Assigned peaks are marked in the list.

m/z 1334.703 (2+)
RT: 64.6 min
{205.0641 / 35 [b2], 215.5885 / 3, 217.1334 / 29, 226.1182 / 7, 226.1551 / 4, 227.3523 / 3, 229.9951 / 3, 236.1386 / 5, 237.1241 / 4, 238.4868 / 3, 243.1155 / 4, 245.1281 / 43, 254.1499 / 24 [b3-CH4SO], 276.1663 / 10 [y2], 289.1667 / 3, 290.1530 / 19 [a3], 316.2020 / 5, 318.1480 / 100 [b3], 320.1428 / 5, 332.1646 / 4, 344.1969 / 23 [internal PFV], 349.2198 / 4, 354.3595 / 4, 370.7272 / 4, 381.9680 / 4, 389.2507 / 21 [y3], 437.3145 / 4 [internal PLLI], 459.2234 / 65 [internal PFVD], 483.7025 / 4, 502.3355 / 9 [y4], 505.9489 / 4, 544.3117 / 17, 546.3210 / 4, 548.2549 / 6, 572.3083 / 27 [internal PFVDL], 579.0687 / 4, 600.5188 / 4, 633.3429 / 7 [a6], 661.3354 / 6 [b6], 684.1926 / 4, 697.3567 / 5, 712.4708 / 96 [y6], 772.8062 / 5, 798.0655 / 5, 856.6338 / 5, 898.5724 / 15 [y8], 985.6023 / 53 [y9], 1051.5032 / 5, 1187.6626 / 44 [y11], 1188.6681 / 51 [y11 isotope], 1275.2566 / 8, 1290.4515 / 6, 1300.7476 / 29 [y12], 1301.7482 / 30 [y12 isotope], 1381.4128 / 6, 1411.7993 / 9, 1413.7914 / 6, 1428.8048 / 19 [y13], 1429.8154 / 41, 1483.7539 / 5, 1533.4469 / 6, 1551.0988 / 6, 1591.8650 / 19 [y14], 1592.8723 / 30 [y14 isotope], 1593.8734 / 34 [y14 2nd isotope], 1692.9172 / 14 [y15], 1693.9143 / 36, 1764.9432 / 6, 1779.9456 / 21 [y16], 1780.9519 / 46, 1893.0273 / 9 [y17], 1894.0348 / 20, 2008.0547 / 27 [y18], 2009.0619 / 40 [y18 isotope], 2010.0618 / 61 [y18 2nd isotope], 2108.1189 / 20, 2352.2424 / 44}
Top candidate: M[Oxidation]GIPFVDLSTYQISDSSVPLLITR [99%]
Mods: oxidation on M1
Elemental formula: C120H194N28O38S
Theoretical neutral mass: 2667.3830 Da
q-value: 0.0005
Species: Acetivibrio thermocellus
Neutral mass: 2667.391 Da
Order not fixed by the main ion series: M1-G2, P4-V6, S14-D15, S17-V18, P19-L20, T23-R24

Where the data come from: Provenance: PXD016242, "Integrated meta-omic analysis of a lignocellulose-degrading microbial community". Conditions of this sample: organism: SEM1b microbial consortium (Ruminiclostridium thermocellum, Coprothermobacter proteolyticus, Methanothermobacter thermautotrophicus and others); material: cells from culture; medium: spruce cellulose medium; time: 13 h. The protease used was trypsin. Fragmentation: HCD; instrument: Q Exactive.